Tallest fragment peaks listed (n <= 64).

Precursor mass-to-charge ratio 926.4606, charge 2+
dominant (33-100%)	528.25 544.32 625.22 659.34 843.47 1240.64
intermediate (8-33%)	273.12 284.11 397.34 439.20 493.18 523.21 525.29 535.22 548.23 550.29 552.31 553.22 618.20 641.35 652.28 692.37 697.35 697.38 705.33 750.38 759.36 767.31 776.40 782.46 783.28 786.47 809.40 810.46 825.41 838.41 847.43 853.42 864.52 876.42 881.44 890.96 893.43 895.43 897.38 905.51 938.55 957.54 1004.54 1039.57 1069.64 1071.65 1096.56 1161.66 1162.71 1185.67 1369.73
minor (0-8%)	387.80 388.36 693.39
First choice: SASGYSDDILAIDHLFK
Confidence: 0.90
PTMs: none | Calculated mass: 1850.9050 Da | Backbone bonds with an ion: 7 of 16 | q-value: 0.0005 | Species: Mus musculus | Order not shown by the fragments: S1-A2, S3-S6, A11-I12, H14-F16
Annotation:
* 535.22 = b6-H2O
* 544.32 = y4
* 553.22 = b6
* 641.35 = y5-H2O
* 659.34 = y5
* 783.28 = b8
* 838.41 = y15-H2O++
* 843.47 = y7
* 847.43 = y15++
* 853.42 = b16++
* 938.55 = y8-H2O
* 1069.64 = y9
* 1369.73 = y12-NH3

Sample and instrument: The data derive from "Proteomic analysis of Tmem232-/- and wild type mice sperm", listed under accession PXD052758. Sample organism: Mus musculus. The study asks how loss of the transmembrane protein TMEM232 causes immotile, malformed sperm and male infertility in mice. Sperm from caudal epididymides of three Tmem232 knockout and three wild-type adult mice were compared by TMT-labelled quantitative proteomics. Proteins were subjected to digestion with trypsin. The measurements were made on timsTOF Pro. The software merged each recognised isotope cluster into one peak at charge 1.